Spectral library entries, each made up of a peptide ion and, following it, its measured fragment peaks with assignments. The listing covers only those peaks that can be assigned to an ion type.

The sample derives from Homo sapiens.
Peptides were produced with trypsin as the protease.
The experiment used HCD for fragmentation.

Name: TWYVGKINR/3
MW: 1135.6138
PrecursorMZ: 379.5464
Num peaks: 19
136.076 41 imm Y
159.092 17 imm W
175.119 6 y1
186.124 11 int(GK)
235.145 55 int(YV-CO)
260.140 41 a2
263.139 5 int(YV)
272.135 4 y2-NH3
288.134 14 b2
289.162 4 y2
294.185 18 y5(2+)
322.154 6 int(WY-CO)
343.719 18 y6(2+)
350.151 4 int(WY)
402.248 21 y3
425.252 37 y7(2+)
530.342 7 y4
587.364 100 y5
686.432 25 y6
How sure: very strong